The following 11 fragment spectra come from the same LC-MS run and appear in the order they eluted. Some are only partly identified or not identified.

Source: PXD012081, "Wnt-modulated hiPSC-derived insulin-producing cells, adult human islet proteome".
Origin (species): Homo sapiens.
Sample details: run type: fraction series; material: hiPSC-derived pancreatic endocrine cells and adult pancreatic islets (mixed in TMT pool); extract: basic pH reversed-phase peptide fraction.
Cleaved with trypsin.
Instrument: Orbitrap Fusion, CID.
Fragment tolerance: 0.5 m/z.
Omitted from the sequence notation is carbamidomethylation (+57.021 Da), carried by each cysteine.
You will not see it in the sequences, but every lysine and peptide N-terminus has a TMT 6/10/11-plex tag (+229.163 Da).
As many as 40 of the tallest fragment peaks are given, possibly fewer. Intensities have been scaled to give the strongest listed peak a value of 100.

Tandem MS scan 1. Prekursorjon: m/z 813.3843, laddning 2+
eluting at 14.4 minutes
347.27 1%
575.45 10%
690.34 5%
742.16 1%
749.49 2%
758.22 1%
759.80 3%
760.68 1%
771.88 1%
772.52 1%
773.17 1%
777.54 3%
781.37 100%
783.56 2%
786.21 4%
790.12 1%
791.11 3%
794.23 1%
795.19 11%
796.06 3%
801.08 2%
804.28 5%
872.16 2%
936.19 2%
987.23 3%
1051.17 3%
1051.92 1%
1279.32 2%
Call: TM[Oxidation]QNTN[Deamidated]DVETAR
Chance of being right: 20%
Other possibilities: TM[Oxidation]QN[Deamidated]TNDVETAR (prob. 15%); TM[Oxidation]Q[Deamidated]NTNDVETAR (prob. 5%)
Localization is not certain.
Peak annotations (first sequence): 575.45 -> y5 | 690.34 -> y6 | 1051.17 -> b7 | 1279.32 -> b9

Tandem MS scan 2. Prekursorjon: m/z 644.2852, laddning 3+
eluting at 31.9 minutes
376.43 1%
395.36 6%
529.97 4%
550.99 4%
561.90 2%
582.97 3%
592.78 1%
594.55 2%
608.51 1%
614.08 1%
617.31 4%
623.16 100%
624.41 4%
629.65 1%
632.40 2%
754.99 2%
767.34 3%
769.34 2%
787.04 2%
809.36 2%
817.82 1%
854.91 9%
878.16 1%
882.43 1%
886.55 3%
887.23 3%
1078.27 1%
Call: ETYGEM[Oxidation]ADCCAK with a sodium ion in place of a proton (+21.982 Da) (unlocalised)
Chance of being right: 25%
Peak annotations: 623.16 -> b3 | 617.31 -> y8-H2O^2+ | 887.23 -> y5-NH3 | 582.97 -> b8^2+ | 767.34 -> y4 | 809.36 -> b5 | 561.90 -> y7^2+

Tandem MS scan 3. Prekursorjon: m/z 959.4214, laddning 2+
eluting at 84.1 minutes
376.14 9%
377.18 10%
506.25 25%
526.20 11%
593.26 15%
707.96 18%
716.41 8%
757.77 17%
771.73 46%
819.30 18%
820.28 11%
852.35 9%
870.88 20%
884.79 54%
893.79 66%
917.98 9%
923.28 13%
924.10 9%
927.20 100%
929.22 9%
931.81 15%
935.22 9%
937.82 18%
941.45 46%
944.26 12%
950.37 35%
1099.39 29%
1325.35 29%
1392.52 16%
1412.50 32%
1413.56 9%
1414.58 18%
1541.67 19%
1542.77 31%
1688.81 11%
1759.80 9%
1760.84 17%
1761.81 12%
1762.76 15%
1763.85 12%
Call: FESPESQASAEQPEM with a sodium ion in place of a proton (+21.982 Da) (unlocalised)
Chance of being right: 90%
Peak annotations: 950.37 -> parent-H2O^2+ | 1412.50 -> y13 | 1542.77 -> b12 | 1325.35 -> y12 | 1099.39 -> y10 | 506.25 -> b2 | 1541.67 -> y14 | 819.30 -> b5 | 1414.58 -> b11 | 593.26 -> b3 | 820.28 -> b5 M+1 | 377.18 -> b1 | 1413.56 -> y13 M+1 | 376.14 -> y3

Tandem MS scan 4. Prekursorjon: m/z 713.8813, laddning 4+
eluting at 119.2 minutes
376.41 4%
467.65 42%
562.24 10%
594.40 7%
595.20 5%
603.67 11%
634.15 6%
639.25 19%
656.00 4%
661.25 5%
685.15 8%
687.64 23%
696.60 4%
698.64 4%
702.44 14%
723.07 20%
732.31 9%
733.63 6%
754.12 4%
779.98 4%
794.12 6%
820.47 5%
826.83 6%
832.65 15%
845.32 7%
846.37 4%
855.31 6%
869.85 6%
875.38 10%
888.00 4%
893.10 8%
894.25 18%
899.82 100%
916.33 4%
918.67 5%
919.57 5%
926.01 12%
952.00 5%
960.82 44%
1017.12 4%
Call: QTIDNSQGAYQEAFDISKK + a sodium ion in place of a proton (+21.982 Da) (site open)
Chance of being right: 90%
Peak annotations: 960.82 -> b15^2+ | 467.65 -> y4^2+ | 723.07 -> y15^3+ | 894.25 -> b14-H2O^2+ | 832.65 -> y18^3+ | 685.15 -> y14^3+ | 733.63 -> y2 | 1017.12 -> b16^2+ | 376.41 -> y1

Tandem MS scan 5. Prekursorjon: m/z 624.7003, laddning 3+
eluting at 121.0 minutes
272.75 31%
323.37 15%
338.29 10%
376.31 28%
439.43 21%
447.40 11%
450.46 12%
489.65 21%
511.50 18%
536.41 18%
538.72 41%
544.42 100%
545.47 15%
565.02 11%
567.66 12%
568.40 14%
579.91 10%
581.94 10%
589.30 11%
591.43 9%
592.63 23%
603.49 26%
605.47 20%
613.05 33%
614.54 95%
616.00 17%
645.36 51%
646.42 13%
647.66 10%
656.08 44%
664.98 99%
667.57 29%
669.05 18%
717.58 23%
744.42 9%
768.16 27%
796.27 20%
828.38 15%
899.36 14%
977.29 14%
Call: DGVLTLANN[Deamidated]VTPAK
Chance of being right: 55%
Other possibilities: DGVLTLAN[Deamidated]NVTPAK (prob. 40%)
Localization is not certain.
Peak annotations (first sequence): 544.42 -> y3 | 664.98 -> b11^2+ | 614.54 -> b10^2+ or b4 | 645.36 -> y4 | 656.08 -> b11-H2O^2+ | 272.75 -> y3^2+ | 376.31 -> y1 | 605.47 -> b10-H2O^2+ | 828.38 -> b6 | 323.37 -> y4^2+ | 545.47 -> y3 M+1 | 646.42 -> y4 M+1 | 450.46 -> b7^2+ | 565.02 -> b9^2+ | 447.40 -> y2 | 744.42 -> y5

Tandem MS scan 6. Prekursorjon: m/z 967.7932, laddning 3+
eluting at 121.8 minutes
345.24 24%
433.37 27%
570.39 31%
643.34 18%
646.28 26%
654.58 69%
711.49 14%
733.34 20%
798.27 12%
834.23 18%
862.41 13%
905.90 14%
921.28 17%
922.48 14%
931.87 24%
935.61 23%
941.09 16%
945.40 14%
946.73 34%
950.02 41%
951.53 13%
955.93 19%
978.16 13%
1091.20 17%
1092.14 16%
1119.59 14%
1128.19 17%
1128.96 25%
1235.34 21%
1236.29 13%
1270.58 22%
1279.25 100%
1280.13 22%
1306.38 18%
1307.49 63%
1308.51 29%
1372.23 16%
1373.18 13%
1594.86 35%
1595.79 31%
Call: N[Deamidated]WDAGFGLSGASSNPCSETYHGK
Chance of being right: 98%
Precursor mass error: +4.7 ppm
Residues whose order the peaks leave open: W2-D3, A4-F6, G10-A11, P15-T19, G22-K23
Peak annotations: 1279.25 -> y22^2+ | 654.58 -> y9^2+ | 1307.49 -> y9 | 1594.86 -> b14 | 570.39 -> y3 | 1308.51 -> y9 M+1 | 433.37 -> y2 | 646.28 -> b3 | 1128.96 -> y20^2+ | 345.24 -> b1 | 1270.58 -> y22-NH3^2+ or y22-H2O^2+ | 1235.34 -> b21^2+ or b10 | 733.34 -> y4 | 834.23 -> y5 or y13^2+ | 1306.38 -> b11 | 921.28 -> b6 | 711.49 -> y10^2+ | 905.90 -> y15^2+ | 945.40 -> y6-H2O | 1119.59 -> y20-H2O^2+ | 978.16 -> b7 | 862.41 -> y14^2+ | 798.27 -> y12^2+ or b14^2+

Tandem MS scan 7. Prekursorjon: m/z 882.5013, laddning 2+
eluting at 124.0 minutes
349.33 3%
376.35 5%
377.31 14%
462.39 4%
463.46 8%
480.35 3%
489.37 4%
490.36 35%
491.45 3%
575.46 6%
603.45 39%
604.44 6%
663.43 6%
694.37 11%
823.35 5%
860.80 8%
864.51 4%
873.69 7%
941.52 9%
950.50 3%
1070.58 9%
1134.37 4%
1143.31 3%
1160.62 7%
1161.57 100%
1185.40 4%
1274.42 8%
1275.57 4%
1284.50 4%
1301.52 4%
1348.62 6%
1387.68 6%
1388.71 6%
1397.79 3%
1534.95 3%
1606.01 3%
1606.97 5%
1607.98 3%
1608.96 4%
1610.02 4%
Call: FLIPNASQ[Deamidated]AESK
Chance of being right: 70%
Other possibilities: FLIPN[Deamidated]ASQAESK (prob. 25%)
Localization is not certain.
Peak annotations (first sequence): 1161.57 -> y9 | 603.45 -> b3 | 490.36 -> b2 | 377.31 -> b1 | 694.37 -> y11^2+ | 1274.42 -> y10 | 463.46 -> y2 | 873.69 -> parent-H2O^2+ | 1388.71 -> b11 | 1387.68 -> y11 | 663.43 -> y4 | 604.44 -> b3 M+1 | 376.35 -> y1 | 462.39 -> a2 | 1275.57 -> y10 M+1 | 491.45 -> b2 M+1 | 950.50 -> y7 | 349.33 -> a1

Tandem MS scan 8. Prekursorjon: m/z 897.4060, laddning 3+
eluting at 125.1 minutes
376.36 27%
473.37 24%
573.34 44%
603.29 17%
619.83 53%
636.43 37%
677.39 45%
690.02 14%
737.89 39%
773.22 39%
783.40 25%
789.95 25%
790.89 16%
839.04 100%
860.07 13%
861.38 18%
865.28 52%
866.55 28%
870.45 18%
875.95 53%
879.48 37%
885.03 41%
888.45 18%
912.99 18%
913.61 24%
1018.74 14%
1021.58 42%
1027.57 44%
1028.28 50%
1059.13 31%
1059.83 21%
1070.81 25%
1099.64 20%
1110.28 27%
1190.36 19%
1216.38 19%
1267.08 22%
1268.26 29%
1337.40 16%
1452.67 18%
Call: VEDYEPYPDDGMGYGDYPK plus a sodium ion in place of a proton (+21.982 Da), site not determined
Chance of being right: 90%
Peak annotations: 865.28 -> y13^2+ | 1028.28 -> b16^2+ | 677.39 -> y10^2+ | 573.34 -> b3 | 737.89 -> b10^2+ | 636.43 -> y3 | 376.36 -> y1 or y4^2+ | 783.40 -> y12^2+ | 913.61 -> y14^2+ | 473.37 -> y2 | 1059.83 -> y16^2+

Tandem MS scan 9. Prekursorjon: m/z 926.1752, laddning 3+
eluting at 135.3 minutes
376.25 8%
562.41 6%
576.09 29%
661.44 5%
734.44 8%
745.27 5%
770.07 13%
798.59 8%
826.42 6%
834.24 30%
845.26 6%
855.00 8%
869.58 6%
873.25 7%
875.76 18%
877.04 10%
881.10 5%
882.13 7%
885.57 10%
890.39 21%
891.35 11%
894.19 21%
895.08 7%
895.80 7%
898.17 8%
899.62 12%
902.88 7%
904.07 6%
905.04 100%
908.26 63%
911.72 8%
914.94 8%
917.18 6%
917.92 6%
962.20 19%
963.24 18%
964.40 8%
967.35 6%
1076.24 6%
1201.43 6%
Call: YSTKPDAVFAGAMPTM[Oxidation]ASVK selected as M+1
Chance of being right: 45%
Other possibilities: YSTKPDAVFAGAM[Oxidation]PTMASVK selected as M+1 (prob. 25%); YSTKPDAVFAGAMP[Oxidation]TMASVK selected as M+1 (prob. 5%)
Localization is not certain.
Peak annotations (first sequence): 834.24 -> b12^2+ | 576.09 -> b6^2+ | 890.39 -> b13-H2O^2+ | 770.07 -> b10^2+ | 899.62 -> b13^2+ | 734.44 -> b9^2+ | 376.25 -> y1 | 798.59 -> b11^2+ | 562.41 -> y3

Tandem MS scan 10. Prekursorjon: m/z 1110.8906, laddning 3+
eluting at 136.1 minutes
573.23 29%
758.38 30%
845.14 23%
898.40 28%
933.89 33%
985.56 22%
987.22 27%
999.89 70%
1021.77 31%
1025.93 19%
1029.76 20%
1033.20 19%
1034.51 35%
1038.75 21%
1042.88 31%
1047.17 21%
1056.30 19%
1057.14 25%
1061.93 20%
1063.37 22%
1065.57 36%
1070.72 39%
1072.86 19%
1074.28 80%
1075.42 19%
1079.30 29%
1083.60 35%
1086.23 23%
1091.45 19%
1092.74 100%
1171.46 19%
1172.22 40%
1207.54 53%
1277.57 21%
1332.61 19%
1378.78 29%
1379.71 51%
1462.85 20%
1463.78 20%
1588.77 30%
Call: DLDTWYKEQSAAMSQEAASPATVQSR selected as M+2
Chance of being right: 85%
Residues whose order the peaks leave open: D1-D3, T4-A12, Q15-E16, P20-R26
Peak annotations: 999.89 -> b13^2+ | 1207.54 -> b17^2+ | 933.89 -> b12^2+ | 1042.88 -> b14^2+ | 758.38 -> y7 | 573.23 -> b3 | 1378.78 -> y23^2+ | 898.40 -> b11^2+ or y9-H2O | 987.22 -> y10 | 845.14 -> y8 | 1277.57 -> b19-NH3^2+ or b19-H2O^2+ | 1171.46 -> b16^2+

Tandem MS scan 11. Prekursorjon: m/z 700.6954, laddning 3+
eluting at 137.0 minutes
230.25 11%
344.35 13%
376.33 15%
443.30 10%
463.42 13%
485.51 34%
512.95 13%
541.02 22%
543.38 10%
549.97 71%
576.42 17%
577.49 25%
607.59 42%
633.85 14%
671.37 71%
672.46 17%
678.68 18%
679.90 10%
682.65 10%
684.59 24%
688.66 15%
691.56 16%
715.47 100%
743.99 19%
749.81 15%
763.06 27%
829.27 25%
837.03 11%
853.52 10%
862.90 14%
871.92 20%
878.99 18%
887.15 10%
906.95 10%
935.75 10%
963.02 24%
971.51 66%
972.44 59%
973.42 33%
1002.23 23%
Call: no reliable match